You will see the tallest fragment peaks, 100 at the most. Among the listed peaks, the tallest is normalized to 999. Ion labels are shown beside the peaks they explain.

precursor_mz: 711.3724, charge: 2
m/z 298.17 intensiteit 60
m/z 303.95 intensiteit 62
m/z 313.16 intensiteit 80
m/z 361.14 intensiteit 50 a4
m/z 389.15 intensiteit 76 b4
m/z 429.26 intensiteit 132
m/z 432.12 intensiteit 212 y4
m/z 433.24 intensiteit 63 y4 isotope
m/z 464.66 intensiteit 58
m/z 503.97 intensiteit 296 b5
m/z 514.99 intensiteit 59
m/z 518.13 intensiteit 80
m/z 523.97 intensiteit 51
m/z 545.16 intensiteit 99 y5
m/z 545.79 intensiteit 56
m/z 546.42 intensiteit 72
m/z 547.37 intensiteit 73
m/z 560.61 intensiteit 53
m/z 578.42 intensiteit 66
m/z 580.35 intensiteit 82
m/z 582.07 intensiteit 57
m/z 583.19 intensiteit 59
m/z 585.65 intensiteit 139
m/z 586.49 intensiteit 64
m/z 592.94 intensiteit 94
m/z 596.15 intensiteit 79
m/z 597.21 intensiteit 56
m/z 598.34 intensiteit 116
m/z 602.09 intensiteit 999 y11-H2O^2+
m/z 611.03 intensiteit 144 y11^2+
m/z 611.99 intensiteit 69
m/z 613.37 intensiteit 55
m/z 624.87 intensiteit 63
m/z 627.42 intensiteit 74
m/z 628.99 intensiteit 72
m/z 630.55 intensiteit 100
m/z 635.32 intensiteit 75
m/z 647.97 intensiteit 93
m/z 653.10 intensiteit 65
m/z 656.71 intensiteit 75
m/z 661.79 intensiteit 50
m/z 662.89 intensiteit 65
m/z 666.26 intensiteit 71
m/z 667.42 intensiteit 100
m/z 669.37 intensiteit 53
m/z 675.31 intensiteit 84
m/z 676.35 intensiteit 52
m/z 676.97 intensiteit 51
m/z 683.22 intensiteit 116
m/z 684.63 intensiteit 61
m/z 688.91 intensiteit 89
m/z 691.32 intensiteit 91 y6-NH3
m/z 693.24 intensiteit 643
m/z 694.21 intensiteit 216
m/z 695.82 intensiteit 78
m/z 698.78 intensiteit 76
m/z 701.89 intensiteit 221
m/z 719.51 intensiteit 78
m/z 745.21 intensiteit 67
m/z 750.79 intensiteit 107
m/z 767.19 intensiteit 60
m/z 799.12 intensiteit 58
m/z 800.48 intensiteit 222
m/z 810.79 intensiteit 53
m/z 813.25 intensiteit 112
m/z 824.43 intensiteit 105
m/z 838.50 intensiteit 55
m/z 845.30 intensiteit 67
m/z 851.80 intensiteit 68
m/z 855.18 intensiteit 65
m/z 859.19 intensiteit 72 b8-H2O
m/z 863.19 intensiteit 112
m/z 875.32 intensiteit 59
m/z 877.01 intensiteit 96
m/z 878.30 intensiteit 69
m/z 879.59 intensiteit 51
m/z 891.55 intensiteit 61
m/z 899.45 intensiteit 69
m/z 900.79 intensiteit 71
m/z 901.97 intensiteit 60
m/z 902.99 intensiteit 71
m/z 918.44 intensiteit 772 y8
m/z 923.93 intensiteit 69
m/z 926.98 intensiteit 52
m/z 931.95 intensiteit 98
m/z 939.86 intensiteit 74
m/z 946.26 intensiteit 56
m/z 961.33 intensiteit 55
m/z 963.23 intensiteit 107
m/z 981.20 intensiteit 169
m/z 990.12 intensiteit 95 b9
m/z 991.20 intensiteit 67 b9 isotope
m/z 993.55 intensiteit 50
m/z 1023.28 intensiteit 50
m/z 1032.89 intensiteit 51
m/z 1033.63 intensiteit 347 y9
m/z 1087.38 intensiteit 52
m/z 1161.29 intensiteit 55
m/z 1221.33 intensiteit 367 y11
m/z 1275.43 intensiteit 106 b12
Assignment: SLGMDPIYLGIN(+0.98)K
Match probability: 95%
Modified residues: deamidation on N12
Molecular formula: C64H104N14O20S
Share of listed intensity explained: 35%
Backbone bonds with an ion: 6 of 12
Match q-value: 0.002

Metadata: The proteins had been digested by trypsin. Run on Orbitrap Fusion Lumos, fragmented with CID. Fragment masses are of low resolution, good to about 0.5 m/z.